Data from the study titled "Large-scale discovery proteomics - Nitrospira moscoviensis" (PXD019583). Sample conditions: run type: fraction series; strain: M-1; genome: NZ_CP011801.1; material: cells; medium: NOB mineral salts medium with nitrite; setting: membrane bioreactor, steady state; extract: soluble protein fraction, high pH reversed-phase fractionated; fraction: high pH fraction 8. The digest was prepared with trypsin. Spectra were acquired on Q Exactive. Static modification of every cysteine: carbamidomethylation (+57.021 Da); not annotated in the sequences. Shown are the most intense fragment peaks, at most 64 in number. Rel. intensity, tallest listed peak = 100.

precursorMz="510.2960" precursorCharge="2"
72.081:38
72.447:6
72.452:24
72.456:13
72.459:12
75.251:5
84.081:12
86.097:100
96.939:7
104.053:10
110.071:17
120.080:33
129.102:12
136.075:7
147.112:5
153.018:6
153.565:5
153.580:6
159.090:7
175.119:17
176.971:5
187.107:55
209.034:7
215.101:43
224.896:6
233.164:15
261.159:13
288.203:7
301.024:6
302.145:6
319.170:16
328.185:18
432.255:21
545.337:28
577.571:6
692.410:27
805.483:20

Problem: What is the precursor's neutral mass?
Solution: The neutral mass is 1018.577 Da, from (m/z − 1.00728) × 2.

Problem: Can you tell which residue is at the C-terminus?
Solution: R, arginine.

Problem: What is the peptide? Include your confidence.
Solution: DVLFILGSR
How sure: confident
Competing matches: none

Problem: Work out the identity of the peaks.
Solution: 72.081 -> immonium V, 86.097 -> immonium L/I, 120.080 -> immonium F, 175.119 -> y1, 187.107 -> a2, 215.101 -> b2, 233.164 -> internal LF-CO, 261.159 -> internal LF, 302.145 -> y3-NH3, 319.170 -> y3, 328.185 -> b3, 432.255 -> y4, 545.337 -> y5, 692.410 -> y6, 805.483 -> y7

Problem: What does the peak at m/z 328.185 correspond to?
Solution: The peak at m/z 328.185 is b3: the first 3 residues (DVL), charge 1+.

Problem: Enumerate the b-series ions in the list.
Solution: b2 and b3.

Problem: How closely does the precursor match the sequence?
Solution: The calculated m/z comes out at 510.2978, for an error of -3.6 ppm.